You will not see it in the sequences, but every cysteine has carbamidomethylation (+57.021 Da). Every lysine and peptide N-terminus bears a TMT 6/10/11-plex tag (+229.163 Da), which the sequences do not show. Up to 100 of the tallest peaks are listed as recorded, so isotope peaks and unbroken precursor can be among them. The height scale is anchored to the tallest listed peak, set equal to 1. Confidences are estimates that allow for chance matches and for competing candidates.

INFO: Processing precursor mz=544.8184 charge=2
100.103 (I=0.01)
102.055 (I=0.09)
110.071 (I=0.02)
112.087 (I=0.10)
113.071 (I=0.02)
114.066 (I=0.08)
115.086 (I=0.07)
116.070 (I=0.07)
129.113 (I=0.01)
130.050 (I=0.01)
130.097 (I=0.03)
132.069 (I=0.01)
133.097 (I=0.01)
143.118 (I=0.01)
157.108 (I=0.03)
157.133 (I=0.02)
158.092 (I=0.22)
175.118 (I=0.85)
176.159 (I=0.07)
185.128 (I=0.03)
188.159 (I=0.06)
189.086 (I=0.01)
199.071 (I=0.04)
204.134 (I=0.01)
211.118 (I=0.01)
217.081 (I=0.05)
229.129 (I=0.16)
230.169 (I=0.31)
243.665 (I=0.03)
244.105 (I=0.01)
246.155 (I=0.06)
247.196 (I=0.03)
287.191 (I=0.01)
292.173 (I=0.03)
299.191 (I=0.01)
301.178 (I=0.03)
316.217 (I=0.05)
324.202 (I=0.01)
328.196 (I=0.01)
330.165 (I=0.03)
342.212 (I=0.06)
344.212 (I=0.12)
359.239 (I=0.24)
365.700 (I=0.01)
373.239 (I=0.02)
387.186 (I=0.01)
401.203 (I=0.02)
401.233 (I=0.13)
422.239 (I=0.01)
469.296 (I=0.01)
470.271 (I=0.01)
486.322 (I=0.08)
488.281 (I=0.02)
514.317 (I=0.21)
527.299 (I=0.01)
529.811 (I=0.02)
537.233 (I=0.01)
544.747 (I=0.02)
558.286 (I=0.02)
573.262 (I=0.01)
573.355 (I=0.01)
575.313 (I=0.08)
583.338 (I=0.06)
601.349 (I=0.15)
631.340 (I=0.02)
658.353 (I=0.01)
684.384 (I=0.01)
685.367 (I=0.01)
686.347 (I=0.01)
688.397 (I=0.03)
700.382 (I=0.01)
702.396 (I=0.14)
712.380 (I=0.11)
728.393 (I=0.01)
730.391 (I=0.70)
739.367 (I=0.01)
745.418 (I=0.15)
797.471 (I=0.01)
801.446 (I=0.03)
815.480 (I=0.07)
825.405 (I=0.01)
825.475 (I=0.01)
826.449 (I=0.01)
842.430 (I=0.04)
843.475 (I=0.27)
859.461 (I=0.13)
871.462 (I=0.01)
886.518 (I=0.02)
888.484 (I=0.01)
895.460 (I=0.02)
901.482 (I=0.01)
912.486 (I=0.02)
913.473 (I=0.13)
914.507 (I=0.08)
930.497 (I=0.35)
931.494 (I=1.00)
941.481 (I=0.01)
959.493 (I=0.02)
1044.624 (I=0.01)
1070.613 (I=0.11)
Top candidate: NGISELAR [secure]
Error: +3.1 ppm
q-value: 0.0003
Neutral mass: 1087.622 Da
Order not shown by the fragments: none
Interpreted peaks: 175.118 [y1], 730.391 [b5], 230.169 [tag ion], 843.475 [b6], 359.239 [y3], 158.092 [y1-NH3], 514.317 [b3], 229.129 [y2-NH3], 745.418 [y7], 601.349 [b4], 702.396 [a5], 401.233 [b2], 344.212 [b1], 712.380 [b5-H2O], 112.087 [immonium R-NH3], 102.055 [immonium E], 575.313 [y5], 914.507 [b7], 486.322 [a3], 815.480 [a6], 583.338 [b4-H2O], 342.212 [y3-NH3], 246.155 [y2], 316.217 [a1], 217.081 [SE internal], 199.071 [SE-H2O internal], 185.128 [LA internal], 330.165 [ISE internal], 688.397 [y6], 157.108 [y1-H2O], 157.133 [LA-CO internal], 886.518 [a7], 488.281 [y4], 373.239 [a2], 558.286 [y5-NH3], 401.203 [SELA internal], 826.449 [b6-NH3], 573.355 [a4], 728.393 [y7-NH3], 387.186 [GISE internal], 129.113 [immonium R], 189.086 [SE-CO internal], 470.271 [y4-H2O]

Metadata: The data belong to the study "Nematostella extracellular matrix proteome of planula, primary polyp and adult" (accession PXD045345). Material from Nematostella vectensis was analysed. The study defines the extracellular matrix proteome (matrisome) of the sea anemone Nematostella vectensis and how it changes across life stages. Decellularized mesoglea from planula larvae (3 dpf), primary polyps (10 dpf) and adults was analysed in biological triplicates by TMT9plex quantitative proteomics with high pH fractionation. Sample details: material: decellularized mesoglea (extracellular matrix). Proteins were cut into peptides with trypsin. The instrument in this experiment was Q Exactive.